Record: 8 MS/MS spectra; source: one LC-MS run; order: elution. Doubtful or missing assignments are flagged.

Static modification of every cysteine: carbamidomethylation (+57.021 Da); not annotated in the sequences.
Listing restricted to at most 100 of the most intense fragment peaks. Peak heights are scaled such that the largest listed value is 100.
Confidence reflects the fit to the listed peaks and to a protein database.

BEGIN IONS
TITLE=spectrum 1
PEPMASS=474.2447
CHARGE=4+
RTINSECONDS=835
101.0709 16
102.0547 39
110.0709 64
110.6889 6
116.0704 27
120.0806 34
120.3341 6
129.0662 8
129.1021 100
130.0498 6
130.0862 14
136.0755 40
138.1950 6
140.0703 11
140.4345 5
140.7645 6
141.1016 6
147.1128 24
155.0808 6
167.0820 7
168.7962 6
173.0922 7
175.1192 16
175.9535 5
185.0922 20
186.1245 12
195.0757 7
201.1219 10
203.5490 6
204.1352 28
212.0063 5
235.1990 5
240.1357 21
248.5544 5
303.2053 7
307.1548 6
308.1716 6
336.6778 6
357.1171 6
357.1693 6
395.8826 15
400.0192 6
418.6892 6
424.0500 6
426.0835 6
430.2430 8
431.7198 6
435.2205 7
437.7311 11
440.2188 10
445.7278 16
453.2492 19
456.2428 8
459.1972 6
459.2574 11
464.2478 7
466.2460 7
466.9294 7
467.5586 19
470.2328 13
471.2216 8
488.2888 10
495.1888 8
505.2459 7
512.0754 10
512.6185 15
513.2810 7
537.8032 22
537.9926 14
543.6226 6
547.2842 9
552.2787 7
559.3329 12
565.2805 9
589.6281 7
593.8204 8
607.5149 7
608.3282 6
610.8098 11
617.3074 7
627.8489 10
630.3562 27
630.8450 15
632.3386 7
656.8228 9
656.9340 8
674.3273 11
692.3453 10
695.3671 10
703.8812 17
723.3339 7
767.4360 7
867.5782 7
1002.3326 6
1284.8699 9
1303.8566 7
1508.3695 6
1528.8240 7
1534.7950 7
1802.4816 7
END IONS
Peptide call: ETEKFGQGIHHAAGQVGK
Chance of being right: 0.90
Peak annotations: 101.07 Imm-Q, 102.05 a1+, 110.07 Imm-H, 120.08 Imm-F, 129.10 y1-H2O+, 130.09 y1-NH3+, 147.11 y1+, 186.12 y2-H2O+, 204.14 y2+, 303.21 y3+, 308.17 internal-GIH, 470.23 b4-H2O+, 488.29 y5+, 537.80 y11++, 559.33 y6+, 617.31 b5-H2O+, 630.36 y7+, 674.33 b6-H2O+, 695.37 y14-NH3++, 703.88 y14++, 767.44 y8+, 1534.80 y15+

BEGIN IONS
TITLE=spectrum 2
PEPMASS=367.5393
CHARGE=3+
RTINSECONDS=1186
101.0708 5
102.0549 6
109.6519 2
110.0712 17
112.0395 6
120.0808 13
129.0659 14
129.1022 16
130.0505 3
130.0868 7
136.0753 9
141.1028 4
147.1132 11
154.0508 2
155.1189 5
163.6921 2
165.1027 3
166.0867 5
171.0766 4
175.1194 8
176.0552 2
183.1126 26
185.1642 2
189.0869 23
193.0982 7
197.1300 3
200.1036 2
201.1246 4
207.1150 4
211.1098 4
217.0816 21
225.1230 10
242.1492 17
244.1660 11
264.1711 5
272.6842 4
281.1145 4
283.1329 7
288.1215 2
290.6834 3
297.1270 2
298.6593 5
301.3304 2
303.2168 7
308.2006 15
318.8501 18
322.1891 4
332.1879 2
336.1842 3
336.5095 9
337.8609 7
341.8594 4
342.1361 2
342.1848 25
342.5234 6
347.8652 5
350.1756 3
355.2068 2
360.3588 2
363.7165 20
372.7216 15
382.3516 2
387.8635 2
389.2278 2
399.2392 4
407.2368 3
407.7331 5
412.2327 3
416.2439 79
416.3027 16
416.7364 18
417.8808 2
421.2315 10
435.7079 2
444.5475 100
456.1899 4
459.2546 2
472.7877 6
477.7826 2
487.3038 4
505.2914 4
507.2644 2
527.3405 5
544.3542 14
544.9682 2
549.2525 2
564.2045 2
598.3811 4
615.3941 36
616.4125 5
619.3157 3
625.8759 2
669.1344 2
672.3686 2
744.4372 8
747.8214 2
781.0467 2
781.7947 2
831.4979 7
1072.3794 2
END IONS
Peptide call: [Acetyl]-NLSEAQLRK
Chance of being right: 0.99
Peak annotations: 101.07 Imm-Q, 102.05 Imm-E, 129.07 a1+, 129.10 y1-H2O+, 130.09 y1-NH3+, 147.11 y1+, 242.15 a2+, 264.17 y4-NH3++, 272.68 y4++, 288.12 internal-SEA, 303.22 y2+, 308.20 y5++, 363.72 y6-H2O++, 372.72 y6++, 407.24 y7-H2O++, 416.24 y7++, 416.30 y3+, 472.79 y8++, 527.34 y4-NH3+, 544.35 y4+, 615.39 y5+, 744.44 y6+

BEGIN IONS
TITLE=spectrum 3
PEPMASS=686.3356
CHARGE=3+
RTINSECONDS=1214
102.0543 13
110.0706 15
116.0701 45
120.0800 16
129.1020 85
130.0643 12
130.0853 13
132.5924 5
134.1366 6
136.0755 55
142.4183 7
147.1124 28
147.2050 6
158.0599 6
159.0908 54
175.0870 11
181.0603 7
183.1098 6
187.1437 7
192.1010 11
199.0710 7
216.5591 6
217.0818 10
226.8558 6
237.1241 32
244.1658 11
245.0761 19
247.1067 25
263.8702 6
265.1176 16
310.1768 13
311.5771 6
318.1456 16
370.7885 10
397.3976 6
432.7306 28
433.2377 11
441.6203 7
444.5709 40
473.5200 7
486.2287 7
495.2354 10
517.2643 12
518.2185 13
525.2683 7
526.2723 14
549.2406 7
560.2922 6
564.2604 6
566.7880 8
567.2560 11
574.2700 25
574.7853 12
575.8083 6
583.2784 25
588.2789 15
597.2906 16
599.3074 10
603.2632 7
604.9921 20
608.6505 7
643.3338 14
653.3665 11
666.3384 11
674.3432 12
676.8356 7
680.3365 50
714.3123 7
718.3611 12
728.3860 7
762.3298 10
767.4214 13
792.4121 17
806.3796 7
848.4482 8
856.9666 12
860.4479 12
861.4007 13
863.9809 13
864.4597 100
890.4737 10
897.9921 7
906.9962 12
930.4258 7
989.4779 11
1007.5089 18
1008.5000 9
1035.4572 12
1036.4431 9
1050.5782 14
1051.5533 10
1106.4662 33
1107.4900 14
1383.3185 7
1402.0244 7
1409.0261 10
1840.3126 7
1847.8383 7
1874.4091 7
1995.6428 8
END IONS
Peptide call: EDTKEEKFWPNKNTYK
Chance of being right: 0.99
Peak annotations: 102.05 a1+, 120.08 Imm-F, 129.10 y1-H2O+, 130.09 y1-NH3+, 136.08 Imm-Y, 147.11 y1+, 159.09 Imm-W, 217.08 a2+, 245.08 b2+, 310.18 y2+, 432.73 y7++, 495.24 b8-H2O++, 517.26 y8-NH3++, 525.27 y4+, 588.28 b9-H2O++, 599.31 y9++, 603.26 b5+, 653.37 y5+, 680.34 precursor-H2O+++, 792.41 y12++, 864.46 y7+

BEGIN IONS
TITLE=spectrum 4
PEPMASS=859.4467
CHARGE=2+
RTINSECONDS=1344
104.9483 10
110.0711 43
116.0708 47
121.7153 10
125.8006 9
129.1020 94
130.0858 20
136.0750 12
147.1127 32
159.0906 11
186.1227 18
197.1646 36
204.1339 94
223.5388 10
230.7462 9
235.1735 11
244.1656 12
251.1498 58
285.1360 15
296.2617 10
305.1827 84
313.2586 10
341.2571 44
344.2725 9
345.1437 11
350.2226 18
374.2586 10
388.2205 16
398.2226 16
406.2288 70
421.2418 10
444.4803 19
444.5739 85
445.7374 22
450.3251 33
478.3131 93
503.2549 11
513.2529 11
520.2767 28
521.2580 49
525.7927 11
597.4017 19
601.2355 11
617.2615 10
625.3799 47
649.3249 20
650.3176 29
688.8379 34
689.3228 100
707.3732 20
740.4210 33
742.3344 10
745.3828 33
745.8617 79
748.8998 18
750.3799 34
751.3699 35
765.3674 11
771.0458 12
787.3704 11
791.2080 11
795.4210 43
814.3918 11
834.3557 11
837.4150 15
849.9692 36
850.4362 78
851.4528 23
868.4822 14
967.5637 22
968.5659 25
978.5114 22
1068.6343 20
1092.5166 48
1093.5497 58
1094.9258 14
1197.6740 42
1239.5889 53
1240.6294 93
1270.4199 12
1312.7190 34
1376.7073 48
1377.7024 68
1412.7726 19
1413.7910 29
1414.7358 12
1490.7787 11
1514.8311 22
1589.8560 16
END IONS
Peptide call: KVLHFDQVTENTTGK with an M+1 precursor
Chance of being right: 0.90
Peak annotations: 110.07 Imm-H, 129.10 y1-H2O+, 130.09 y1-NH3+, 147.11 y1+, 186.12 y2-H2O+, 204.13 y2+, 305.18 y3+, 313.26 a3+, 341.26 b3+, 345.14 internal-TEN, 350.22 internal-VLH, 388.22 y4-H2O+, 398.22 internal-LHF, 406.23 y4+, 478.31 b4+, 503.25 y5-NH3+, 520.28 y5+, 525.79 b9-H2O++, 625.38 b5+, 649.32 y6+, 688.84 y12++, 740.42 b6+, 850.44 precursor-NH3++, 851.45 b7-NH3+, 868.48 b7+, 1092.52 y10+, 1239.59 y11+

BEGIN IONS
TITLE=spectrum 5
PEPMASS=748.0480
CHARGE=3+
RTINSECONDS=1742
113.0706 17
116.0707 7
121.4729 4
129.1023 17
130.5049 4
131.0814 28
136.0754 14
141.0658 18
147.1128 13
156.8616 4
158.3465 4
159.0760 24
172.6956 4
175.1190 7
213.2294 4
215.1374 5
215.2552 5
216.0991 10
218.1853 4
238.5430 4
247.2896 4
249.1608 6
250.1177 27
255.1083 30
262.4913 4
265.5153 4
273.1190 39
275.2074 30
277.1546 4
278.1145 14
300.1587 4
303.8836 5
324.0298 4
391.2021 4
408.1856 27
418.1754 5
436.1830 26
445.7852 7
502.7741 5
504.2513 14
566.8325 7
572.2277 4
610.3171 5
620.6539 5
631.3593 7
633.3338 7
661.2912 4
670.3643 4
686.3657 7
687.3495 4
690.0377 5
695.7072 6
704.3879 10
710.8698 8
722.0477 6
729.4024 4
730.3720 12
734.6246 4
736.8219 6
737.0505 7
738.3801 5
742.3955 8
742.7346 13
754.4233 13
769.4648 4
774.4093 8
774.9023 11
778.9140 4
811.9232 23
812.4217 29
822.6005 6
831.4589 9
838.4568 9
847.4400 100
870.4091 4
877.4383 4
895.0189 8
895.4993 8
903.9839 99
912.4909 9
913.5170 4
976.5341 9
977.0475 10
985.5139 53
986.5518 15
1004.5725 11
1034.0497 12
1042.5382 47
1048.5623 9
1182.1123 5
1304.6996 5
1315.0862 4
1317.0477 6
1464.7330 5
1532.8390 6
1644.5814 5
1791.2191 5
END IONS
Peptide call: GTNYLADVFEKKDKNEDKK
Chance of being right: 0.99
Peak annotations: 129.10 y1-H2O+, 131.08 a2+, 136.08 Imm-Y, 141.07 b2-H2O+, 147.11 y1+, 159.08 b2+, 216.10 internal-TN, 249.16 internal-YL-CO, 250.12 internal-NY-CO, 255.11 b3-H2O+, 273.12 b3+, 275.21 y2+, 277.15 internal-YL, 278.11 internal-NY, 408.19 a4+, 418.18 b4-H2O+, 436.18 b4+, 502.77 y8++, 811.92 y13++, 812.42 y13++ iso1, 847.44 y14++, 903.98 y15++, 985.51 y16++, 1042.54 y17++

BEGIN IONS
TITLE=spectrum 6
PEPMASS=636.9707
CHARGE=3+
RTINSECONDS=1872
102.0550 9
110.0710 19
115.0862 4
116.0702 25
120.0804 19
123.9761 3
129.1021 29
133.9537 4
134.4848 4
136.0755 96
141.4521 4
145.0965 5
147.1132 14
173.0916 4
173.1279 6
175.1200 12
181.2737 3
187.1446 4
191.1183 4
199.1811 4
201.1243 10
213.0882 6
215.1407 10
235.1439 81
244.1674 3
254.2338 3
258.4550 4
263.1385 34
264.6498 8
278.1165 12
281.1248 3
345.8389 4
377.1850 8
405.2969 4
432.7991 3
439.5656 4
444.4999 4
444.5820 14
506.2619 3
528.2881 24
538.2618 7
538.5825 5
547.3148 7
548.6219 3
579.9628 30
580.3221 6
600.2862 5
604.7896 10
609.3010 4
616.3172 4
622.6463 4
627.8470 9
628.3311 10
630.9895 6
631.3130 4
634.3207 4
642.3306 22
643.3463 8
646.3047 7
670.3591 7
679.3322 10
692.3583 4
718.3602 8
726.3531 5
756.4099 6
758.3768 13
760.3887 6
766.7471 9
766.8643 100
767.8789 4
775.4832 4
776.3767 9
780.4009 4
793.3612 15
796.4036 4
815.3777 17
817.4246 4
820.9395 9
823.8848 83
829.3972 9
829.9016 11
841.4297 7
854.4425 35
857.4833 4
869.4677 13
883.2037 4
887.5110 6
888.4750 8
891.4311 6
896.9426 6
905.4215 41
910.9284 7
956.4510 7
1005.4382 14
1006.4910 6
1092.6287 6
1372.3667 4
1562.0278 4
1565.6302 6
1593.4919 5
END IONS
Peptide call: VYNPYRFDPDNPQQR
Chance of being right: 0.90
Peak annotations: 120.08 Imm-F, 136.08 Imm-Y, 175.12 y1+, 213.09 internal-DP, 235.14 a2+, 263.14 b2+, 264.65 y4++, 377.19 b3+, 528.29 y4+, 642.33 y5+, 766.86 y12++, 776.38 b6-NH3+, 815.38 y13-NH3++, 823.88 y13++, 905.42 y14++

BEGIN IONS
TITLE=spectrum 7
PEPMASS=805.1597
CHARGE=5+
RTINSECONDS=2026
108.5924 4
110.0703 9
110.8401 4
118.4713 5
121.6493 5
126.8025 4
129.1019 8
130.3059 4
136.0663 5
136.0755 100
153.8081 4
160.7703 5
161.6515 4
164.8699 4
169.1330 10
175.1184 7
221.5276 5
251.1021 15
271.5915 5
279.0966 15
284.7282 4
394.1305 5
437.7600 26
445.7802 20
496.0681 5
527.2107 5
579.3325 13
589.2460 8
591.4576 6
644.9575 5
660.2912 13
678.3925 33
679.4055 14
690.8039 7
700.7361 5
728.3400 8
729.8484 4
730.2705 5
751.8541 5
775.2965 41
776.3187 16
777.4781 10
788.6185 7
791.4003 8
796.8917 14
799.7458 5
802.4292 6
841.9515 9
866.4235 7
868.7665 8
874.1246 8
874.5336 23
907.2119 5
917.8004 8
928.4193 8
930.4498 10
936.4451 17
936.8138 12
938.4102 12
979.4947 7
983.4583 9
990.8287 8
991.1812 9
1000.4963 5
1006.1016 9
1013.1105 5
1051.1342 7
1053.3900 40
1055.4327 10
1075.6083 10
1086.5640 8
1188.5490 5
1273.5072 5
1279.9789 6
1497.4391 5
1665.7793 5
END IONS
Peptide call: HGSYGSADYDYGESGFRHSQHGSVSYNSN[Deamidated]PVVFKER
Chance of being right: 0.15
Lower-ranked matches: HGSYGSADYDYGESGFRHSQHGSVSYNSNPVVFKER with an M+1 precursor, probability 0.15; HGSYGSADYDYGESGFRHSQHGSVSYN[Deamidated]SNPVVFKER, probability 0.15; HGSYGSADYDYGESGFRHSQ[Deamidated]HGSVSYNSNPVVFKER, probability 0.15; something else, probability 0.40
Peak annotations (top candidate): 110.07 Imm-H, 136.08 Imm-Y, 175.12 y1+, 437.76 y7++, 579.33 y4+, 678.39 y5+, 775.30 b8+, 1053.39 b10+

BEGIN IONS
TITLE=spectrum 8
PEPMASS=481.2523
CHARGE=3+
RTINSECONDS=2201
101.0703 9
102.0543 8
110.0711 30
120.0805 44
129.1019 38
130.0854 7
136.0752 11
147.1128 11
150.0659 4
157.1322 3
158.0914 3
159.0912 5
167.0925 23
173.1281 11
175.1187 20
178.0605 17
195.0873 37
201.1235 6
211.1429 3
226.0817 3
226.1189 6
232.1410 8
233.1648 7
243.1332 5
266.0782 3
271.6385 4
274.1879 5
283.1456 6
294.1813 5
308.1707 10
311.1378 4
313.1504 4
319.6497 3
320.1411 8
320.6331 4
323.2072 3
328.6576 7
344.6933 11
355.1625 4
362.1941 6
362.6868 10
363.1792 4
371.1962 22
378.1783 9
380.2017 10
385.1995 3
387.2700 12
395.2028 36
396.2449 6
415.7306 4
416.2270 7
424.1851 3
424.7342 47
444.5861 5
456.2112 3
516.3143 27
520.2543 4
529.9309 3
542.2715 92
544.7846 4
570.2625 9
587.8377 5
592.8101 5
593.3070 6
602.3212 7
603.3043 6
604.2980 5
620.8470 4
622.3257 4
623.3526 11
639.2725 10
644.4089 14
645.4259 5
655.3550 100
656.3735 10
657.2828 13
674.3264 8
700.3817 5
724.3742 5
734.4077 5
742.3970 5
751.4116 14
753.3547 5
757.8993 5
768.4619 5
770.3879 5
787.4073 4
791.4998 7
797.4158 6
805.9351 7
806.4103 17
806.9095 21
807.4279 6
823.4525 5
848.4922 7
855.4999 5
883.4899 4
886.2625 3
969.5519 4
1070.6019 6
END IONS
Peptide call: QN[Deamidated]KTNSILFYGR
Chance of being right: 0.70
Lower-ranked matches: QNKTN[Deamidated]SILFYGR, probability 0.10; Q[Deamidated]NKTNSILFYGR, probability 0.10
Peak annotations (top candidate): 101.07 a1+, 120.08 Imm-F, 136.08 Imm-Y, 158.09 y1-NH3+, 175.12 y1+, 226.08 b2-H2O+, 232.14 y2+, 271.64 y4++, 355.16 b3-NH3+, 378.18 y3-NH3+, 385.20 b7-H2O++, 395.20 y3+, 456.21 b4-NH3+, 542.27 y4+, 655.36 y5+, 657.28 b6-NH3+, 751.41 y6-NH3+

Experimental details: The sample under study is from Homo sapiens. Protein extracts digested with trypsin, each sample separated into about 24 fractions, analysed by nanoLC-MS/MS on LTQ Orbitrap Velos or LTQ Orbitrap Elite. The proteins were cleaved with trypsin. Fragmentation: HCD.